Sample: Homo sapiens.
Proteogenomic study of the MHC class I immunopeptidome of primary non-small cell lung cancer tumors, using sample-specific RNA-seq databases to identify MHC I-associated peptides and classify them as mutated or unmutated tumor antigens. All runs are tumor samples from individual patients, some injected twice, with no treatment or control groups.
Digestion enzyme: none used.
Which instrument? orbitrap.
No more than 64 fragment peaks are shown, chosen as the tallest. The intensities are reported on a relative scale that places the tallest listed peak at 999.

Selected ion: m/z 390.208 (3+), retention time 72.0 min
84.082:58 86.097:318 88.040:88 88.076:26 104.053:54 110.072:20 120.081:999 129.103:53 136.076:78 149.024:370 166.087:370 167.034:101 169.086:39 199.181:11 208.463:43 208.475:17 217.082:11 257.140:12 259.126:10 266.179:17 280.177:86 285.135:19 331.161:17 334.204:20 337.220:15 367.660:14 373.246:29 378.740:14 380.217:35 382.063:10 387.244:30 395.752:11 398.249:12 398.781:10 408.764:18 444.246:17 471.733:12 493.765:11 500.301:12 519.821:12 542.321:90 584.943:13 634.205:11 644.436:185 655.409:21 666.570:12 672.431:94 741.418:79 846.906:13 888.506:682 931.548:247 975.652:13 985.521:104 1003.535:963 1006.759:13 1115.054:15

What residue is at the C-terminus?
The residue is phenylalanine (F).

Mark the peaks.
86.097 -> imm(L/I) | 88.040 -> imm(D) | 120.081 -> imm(F) | 166.087 -> y1 | 217.082 -> internal TD | 280.177 -> b4^2 | 387.244 -> b6^2 | 542.321 -> b4-NH3 | 644.436 -> a5 | 655.409 -> b5-NH3 | 672.431 -> b5 | 888.506 -> b7 | 985.521 -> b8-H2O | 1003.535 -> b8

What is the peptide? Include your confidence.
RRVFITDDF
Certainty: 0.99

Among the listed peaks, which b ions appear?
b4, b5, b6, b7 and b8.